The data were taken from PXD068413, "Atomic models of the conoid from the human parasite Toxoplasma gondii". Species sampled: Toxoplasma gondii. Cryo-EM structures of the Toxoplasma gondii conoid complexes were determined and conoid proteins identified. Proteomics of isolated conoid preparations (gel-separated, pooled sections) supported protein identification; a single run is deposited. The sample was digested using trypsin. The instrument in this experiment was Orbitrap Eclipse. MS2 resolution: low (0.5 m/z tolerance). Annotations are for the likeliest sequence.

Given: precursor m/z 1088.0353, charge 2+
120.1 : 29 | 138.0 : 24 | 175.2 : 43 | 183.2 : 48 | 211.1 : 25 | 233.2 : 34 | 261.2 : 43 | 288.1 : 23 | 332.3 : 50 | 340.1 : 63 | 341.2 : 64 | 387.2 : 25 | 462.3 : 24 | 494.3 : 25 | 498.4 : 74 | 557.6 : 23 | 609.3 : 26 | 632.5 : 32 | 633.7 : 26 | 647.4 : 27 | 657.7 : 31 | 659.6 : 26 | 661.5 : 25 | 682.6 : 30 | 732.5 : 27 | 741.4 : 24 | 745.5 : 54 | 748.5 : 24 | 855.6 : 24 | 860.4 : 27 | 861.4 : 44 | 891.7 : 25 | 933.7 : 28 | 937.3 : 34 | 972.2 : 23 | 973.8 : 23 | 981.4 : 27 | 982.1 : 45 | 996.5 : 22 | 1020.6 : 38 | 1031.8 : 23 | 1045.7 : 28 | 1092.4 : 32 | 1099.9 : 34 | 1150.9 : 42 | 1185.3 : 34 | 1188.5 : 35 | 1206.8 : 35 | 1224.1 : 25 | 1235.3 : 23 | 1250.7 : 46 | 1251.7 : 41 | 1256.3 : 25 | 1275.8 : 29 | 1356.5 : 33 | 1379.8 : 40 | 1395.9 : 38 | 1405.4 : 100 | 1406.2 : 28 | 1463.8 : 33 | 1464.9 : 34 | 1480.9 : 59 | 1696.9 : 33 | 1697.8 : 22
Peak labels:
y1	175.2
y2	288.1
y4	498.4
y5	661.5
y6	748.5
y8	933.7
y9	1020.6
y11	1250.7
y12	1379.8
y13	1480.9
y15	1696.9
b2	261.2
b3	332.3
b4-NH3	462.3
a2	233.2
y11 isotope	1251.7
y15 isotope	1697.8
Best candidate: FLAFSETETESANSYPLLR - confident, 99%
Calculated mass: 2174.0532 Da
Share of listed intensity explained: 29%
Bonds covered: 13 of 18
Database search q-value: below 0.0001
Organism: Toxoplasma gondii
Observed mass: 2174.056 Da
Stretches of unproven order: F1-L2, S5-E6, T9-E10, A12-N13, P16-L17